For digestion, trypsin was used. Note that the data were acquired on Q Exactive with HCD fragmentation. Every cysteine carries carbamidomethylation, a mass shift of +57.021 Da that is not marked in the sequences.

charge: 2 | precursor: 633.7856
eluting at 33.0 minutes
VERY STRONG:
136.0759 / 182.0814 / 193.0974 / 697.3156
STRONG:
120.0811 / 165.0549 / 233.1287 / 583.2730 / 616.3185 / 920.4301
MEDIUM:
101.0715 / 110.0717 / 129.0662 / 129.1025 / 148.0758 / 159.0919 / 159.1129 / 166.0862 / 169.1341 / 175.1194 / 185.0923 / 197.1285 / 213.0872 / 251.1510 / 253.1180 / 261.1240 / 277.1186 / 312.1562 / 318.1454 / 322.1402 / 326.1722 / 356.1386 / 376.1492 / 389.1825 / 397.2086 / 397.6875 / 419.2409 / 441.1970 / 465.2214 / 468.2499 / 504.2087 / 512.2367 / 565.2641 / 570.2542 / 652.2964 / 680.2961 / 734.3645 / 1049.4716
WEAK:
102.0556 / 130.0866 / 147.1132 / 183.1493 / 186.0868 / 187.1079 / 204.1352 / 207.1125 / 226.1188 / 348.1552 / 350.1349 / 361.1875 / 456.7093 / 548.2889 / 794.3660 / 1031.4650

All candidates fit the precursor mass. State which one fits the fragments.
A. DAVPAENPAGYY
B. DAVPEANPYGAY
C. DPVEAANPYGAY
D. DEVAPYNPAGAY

Option: C; peptide: DPVEAANPYGAY.

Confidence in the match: 99%
Interpreted peaks: [(102.0556, "imm. E"), (136.0759, "imm. Y"), (182.0814, "y1+"), (185.0923, "a2+"), (213.0872, "b2+"), (253.1180, "y2+"), (312.1562, "b3+"), (318.1454, "internal PYG"), (326.1722, "internal PVE"), (389.1825, "internal PYGA"), (397.2086, "internal PVEA"), (441.1970, "b4+"), (512.2367, "b5+"), (565.2641, "b6-H2O+"), (570.2542, "y5+"), (583.2730, "b6+"), (680.2961, "b7-NH3+"), (697.3156, "b7+"), (794.3660, "b8+")]